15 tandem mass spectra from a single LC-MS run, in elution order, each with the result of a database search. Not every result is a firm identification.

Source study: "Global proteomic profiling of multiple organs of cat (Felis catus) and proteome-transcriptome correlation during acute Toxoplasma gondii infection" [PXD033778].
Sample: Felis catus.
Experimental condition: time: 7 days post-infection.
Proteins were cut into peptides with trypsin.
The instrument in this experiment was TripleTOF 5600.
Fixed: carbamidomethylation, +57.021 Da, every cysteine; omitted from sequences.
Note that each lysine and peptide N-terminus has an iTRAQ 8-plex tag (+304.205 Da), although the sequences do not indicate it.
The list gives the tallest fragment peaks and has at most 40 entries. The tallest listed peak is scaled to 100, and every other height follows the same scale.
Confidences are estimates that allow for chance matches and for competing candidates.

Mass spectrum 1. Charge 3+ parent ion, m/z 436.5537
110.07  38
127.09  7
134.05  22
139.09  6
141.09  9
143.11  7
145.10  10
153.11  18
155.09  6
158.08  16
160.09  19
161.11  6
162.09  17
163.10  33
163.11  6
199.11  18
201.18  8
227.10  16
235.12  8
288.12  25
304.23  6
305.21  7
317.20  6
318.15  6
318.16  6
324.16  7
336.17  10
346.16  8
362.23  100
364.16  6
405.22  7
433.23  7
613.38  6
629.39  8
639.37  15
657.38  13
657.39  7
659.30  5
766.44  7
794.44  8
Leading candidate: unknown

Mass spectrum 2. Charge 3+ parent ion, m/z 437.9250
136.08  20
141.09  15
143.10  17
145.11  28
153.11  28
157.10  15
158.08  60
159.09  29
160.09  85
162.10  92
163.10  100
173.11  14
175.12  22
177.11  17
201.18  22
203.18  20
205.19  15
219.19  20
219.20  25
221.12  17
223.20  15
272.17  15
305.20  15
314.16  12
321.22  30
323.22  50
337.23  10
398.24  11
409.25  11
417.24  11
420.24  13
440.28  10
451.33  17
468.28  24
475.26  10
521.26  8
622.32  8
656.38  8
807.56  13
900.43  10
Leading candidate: unknown

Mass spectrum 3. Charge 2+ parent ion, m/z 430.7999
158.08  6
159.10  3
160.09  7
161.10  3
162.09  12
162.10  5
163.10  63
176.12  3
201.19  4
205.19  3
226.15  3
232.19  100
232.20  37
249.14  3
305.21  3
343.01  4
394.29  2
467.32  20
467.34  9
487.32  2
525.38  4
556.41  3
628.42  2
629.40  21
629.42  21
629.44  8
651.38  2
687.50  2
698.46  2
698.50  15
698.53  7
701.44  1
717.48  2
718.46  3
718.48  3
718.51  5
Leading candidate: no confident match

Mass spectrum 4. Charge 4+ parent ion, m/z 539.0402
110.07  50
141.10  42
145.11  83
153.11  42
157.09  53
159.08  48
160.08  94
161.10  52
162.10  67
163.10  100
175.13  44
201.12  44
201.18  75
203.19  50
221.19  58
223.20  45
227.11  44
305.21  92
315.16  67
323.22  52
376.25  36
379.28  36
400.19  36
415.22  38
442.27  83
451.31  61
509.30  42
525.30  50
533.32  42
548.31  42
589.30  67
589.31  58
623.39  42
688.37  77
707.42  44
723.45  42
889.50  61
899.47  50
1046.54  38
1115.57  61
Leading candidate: no confident match

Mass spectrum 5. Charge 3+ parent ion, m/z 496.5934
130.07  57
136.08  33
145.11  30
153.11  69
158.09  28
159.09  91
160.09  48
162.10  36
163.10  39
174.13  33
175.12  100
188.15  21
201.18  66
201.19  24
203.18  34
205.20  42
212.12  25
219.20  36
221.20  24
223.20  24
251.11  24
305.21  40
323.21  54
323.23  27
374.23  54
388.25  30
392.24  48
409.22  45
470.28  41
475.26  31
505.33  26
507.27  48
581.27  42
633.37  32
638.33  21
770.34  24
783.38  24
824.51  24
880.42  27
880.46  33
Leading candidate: no reliable match

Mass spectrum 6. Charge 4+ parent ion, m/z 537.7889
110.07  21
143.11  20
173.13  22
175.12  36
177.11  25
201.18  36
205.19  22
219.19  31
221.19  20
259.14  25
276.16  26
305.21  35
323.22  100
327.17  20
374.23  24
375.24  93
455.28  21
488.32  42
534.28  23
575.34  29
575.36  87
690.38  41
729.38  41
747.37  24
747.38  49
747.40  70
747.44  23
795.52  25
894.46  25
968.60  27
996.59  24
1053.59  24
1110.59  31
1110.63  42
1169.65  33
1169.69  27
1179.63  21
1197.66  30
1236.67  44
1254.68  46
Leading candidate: no reliable match

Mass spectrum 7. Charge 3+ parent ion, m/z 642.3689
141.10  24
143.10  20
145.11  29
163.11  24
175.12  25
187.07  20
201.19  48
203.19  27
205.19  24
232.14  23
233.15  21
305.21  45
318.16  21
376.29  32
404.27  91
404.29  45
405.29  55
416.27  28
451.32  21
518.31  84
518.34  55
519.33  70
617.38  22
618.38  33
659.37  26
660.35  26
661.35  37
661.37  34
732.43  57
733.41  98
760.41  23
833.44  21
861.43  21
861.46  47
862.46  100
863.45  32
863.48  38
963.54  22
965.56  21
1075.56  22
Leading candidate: no confident match

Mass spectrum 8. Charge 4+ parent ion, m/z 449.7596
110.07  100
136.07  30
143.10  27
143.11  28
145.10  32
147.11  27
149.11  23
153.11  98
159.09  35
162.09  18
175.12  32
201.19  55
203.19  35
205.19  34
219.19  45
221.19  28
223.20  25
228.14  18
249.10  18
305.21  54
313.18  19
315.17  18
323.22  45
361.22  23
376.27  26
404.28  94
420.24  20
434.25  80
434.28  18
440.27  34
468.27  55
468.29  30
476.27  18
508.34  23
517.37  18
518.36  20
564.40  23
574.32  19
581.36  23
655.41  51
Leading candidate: no confident match

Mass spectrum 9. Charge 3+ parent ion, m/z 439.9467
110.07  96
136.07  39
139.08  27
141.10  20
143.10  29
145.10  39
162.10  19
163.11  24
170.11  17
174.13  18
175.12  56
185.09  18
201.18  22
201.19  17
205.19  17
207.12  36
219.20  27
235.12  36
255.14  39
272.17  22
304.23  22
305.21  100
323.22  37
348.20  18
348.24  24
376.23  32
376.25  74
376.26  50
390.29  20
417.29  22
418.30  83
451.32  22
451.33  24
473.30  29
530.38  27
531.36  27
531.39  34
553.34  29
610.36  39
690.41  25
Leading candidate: IIPHLPAPR (70%)
Annotation:
110.07  96 "imm. H"
136.07  39 "none"
139.08  27 "none"
141.10  20 "none"
143.10  29 "none"
145.10  39 "none"
162.10  19 "none"
163.11  24 "none"
170.11  17 "none"
174.13  18 "none"
175.12  56 "y(1)"
185.09  18 "none"
201.18  22 "none"
201.19  17 "none"
205.19  17 "none"
207.12  36 "none"
219.20  27 "none"
235.12  36 "none"
255.14  39 "y(2)-NH3"
272.17  22 "y(2)"
304.23  22 "none"
305.21  100 "intact tag"
323.22  37 "none"
348.20  18 "none"
348.24  24 "none"
376.23  32 "none"
376.25  74 "none"
376.26  50 "none"
390.29  20 "none"
417.29  22 "none"
418.30  83 "b(1)"
451.32  22 "none"
451.33  24 "none"
473.30  29 "none"
530.38  27 "none"
531.36  27 "none"
531.39  34 "none"
553.34  29 "y(5)"
610.36  39 "none"
690.41  25 "y(6)"

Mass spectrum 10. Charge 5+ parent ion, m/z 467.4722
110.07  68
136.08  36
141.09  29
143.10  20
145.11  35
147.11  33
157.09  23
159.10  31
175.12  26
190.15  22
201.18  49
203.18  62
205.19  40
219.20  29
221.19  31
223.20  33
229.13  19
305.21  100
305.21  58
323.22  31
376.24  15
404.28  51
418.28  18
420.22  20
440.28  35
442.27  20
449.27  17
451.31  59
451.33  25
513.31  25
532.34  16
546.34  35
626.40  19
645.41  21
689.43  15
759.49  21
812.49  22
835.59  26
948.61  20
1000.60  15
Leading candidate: no peptide assigned

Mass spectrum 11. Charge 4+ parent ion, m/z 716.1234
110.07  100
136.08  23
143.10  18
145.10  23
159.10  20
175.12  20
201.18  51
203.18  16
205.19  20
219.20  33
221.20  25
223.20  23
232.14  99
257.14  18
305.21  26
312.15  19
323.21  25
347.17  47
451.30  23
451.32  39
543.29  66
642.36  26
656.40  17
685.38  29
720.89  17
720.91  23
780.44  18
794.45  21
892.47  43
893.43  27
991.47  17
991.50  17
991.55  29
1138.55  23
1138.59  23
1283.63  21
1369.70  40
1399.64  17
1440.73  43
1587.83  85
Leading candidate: TSAKEEDAFHFVSYVPVNGR (25%)
Annotation:
110.07  100 "imm. H"
136.08  23 "imm. Y"
143.10  18 "none"
145.10  23 "none"
159.10  20 "none"
175.12  20 "y(1)"
201.18  51 "none"
203.18  16 "none"
205.19  20 "none"
219.20  33 "none"
221.20  25 "none"
223.20  23 "none"
232.14  99 "y(2)"
257.14  18 "none"
305.21  26 "none"
312.15  19 "none"
323.21  25 "none"
347.17  47 "none"
451.30  23 "none"
451.32  39 "none"
543.29  66 "none"
642.36  26 "none"
656.40  17 "none"
685.38  29 "b(7)^2"
720.89  17 "b(8)^2"
720.91  23 "none"
780.44  18 "none"
794.45  21 "none"
892.47  43 "none"
893.43  27 "none"
991.47  17 "none"
991.50  17 "none"
991.55  29 "none"
1138.55  23 "none"
1138.59  23 "none"
1283.63  21 "none"
1369.70  40 "none"
1399.64  17 "none"
1440.73  43 "none"
1587.83  85 "b(9)"

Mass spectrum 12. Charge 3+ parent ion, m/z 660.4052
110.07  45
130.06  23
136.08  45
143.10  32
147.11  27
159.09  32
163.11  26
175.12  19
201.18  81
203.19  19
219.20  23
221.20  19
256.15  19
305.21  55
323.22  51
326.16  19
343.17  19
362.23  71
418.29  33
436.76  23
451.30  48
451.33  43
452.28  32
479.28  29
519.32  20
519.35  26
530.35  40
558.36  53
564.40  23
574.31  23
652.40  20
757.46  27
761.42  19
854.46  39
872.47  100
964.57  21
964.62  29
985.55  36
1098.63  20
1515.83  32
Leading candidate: TLHTDILFGLIK (70%)
Annotation:
110.07  45 "imm. H"
130.06  23 "none"
136.08  45 "none"
143.10  32 "none"
147.11  27 "none"
159.09  32 "none"
163.11  26 "none"
175.12  19 "none"
201.18  81 "none"
203.19  19 "none"
219.20  23 "none"
221.20  19 "none"
256.15  19 "none"
305.21  55 "none"
323.22  51 "none"
326.16  19 "none"
343.17  19 "none"
362.23  71 "none"
418.29  33 "none"
436.76  23 "none"
451.30  48 "none"
451.33  43 "none"
452.28  32 "none"
479.28  29 "none"
519.32  20 "none"
519.35  26 "b(2)"
530.35  40 "none"
558.36  53 "none"
564.40  23 "y(2)"
574.31  23 "none"
652.40  20 "none"
757.46  27 "b(4)"
761.42  19 "none"
854.46  39 "b(5)-H2O"
872.47  100 "b(5)"
964.57  21 "none"
964.62  29 "none"
985.55  36 "b(6)"
1098.63  20 "b(7)"
1515.83  32 "none"

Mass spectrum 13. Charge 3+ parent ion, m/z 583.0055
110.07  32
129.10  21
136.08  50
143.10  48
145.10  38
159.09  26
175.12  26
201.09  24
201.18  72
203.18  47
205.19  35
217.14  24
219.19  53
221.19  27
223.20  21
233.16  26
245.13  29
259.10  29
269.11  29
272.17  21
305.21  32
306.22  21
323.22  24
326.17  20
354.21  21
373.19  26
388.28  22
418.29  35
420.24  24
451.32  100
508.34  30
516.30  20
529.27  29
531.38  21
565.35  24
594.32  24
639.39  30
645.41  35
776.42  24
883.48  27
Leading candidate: no reliable match

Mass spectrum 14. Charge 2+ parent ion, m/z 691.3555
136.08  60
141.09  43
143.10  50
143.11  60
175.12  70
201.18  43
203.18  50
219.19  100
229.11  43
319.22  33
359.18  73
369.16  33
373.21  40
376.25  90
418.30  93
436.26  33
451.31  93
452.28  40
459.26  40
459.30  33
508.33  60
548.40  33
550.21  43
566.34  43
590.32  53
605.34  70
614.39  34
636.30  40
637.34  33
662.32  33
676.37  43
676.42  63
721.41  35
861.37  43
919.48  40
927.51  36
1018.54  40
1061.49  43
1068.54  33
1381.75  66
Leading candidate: no confident match

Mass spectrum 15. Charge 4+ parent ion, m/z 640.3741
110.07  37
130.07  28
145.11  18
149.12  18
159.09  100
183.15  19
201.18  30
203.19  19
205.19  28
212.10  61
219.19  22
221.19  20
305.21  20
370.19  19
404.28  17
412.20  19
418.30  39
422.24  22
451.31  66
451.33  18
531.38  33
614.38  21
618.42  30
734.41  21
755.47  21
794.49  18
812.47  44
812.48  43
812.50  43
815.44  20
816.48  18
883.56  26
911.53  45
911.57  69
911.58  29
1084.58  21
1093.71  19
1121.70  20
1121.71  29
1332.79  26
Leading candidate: no peptide assigned